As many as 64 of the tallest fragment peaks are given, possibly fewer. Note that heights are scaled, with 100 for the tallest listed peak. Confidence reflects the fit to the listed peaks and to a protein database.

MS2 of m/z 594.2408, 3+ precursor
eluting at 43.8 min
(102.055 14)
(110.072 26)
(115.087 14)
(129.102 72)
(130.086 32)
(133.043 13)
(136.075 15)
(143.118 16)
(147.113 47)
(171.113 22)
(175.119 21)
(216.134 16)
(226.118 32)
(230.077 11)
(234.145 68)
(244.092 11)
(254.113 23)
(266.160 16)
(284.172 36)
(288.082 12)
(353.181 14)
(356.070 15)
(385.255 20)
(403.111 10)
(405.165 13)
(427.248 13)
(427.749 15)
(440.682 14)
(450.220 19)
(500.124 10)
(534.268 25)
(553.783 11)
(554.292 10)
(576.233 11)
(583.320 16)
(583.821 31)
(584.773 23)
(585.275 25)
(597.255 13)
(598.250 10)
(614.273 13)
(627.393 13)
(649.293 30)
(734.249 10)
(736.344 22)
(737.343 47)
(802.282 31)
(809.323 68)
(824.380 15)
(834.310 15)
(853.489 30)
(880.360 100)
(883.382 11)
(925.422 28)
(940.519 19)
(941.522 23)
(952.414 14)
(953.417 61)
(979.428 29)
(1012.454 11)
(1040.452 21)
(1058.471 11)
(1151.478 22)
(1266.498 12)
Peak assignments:
147.113  y1
284.172  y2
534.268  y4
649.293  y5
809.323  y6
405.165  y6^2+
880.360  y7
440.682  y7^2+
979.428  y8
1151.478  y10
1266.498  y11
834.310  y15^2+
171.113  b2
802.282  b8
129.102  y1-H2O
130.086  y1-NH3
266.160  y2-H2O
143.118  a2
288.082  internal DN(deam)G
403.111  internal DDN(deam)G
110.072  imm(H)
133.043  imm(C(cam))
136.075  imm(Y)
Possible identities:
1. IGNDDN(deam)GDVAC(cam)DSYHK [95%]
Theoretical neutral mass: 1779.7006 Da
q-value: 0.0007
From protein: Lactase/phlorizin hydrolase (Lct, F8VPT3)
Location: 1420-1435
Organism: Mus musculus
Order not fixed by the main ion series: N3-D5, G7-D8, S13-Y14

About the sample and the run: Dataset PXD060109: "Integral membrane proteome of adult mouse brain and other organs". Species of origin: Mus musculus. Protein cleavage by trypsin.